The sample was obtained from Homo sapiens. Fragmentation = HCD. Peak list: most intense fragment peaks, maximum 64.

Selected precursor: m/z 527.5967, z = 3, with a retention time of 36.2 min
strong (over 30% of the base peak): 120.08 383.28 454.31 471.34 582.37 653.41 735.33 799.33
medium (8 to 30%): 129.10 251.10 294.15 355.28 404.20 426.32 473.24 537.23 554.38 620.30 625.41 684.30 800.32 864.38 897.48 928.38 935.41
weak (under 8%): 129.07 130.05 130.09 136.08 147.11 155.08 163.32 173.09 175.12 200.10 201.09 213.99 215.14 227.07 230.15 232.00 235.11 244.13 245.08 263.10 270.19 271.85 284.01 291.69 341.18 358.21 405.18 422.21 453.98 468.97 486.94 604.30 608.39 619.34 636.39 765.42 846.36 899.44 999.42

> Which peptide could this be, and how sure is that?
1) RLLAQAEDFDQM(ox)K	0.99

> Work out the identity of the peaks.
120.08 is F immonium, 129.10 is y1-H2O, 130.09 is y1-NH3, 147.11 is y1, 173.09 is AE-CO internal, 200.10 is AQ internal, 201.09 is AE internal, 227.07 is ED-H2O internal, 230.15 is y2-CH4SO, 235.11 is DF-CO internal, 245.08 is ED internal, 263.10 is DF internal, 270.19 is b2, 291.69 is b5 2+, 294.15 is y2, 355.28 is a3, 358.21 is y3-CH4SO, 383.28 is b3, 404.20 is y3-H2O, 405.18 is y3-NH3, 422.21 is y3, 426.32 is a4, 454.31 is b4, 473.24 is y4-CH4SO, 537.23 is y4, 554.38 is a5, 582.37 is b5, 620.30 is y5-CH4SO, 625.41 is a6, 636.39 is b6-NH3, 653.41 is b6, 684.30 is y5, 735.33 is y6-CH4SO, 765.42 is b7-NH3, 799.33 is y6, 897.48 is b8, 928.38 is y7, 935.41 is y8-CH4SO

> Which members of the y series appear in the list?
y1, y2, y3, y4, y5, y6 and y7.

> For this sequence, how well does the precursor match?
The calculated m/z equals 527.5961; accordingly, the error equals +1.2 ppm.

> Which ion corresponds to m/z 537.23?
The peak at m/z 537.23 is assigned to y4, which represents the last 4 residues (DQMK), charge 1+.